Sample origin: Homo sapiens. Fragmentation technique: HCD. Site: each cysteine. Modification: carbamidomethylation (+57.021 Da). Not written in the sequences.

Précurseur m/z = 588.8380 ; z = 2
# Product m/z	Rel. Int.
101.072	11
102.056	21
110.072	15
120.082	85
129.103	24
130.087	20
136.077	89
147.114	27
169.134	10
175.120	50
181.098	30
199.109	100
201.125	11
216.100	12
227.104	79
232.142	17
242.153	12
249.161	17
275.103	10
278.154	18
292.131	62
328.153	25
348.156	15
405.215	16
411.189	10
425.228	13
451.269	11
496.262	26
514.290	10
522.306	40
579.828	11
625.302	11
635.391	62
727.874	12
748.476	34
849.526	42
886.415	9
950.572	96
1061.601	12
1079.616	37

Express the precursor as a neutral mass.
First m/z − 1.00728, then × 2: 1175.661 Da.

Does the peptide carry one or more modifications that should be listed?
No, there is none to report.

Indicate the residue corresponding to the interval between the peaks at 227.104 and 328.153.
gap=101.049; residue=threonine (T); residue mass=101.048

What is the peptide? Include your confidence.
{"PETTLLAYLR": "secure"}

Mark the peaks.
102.056 [imm(E)]; 136.077 [imm(Y)]; 175.120 [y1]; 199.109 [a2]; 227.104 [b2]; 328.153 [b3]; 411.189 [b4-H2O]; 451.269 [y3]; 522.306 [y4]; 579.828 [p-H2O++]; 635.391 [y5]; 748.476 [y6]; 849.526 [y7]; 950.572 [y8]; 1061.601 [y9-H2O]; 1079.616 [y9]

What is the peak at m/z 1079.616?
The peak at m/z 1079.616 is y9: the last 9 residues (ETTLLAYLR), charge 1+.

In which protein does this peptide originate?
Xanthine dehydrogenase/oxidase (XDH, P47989), residues 22 to 31.

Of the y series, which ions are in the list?
y1, y3, y4, y5, y6, y7, y8 and y9.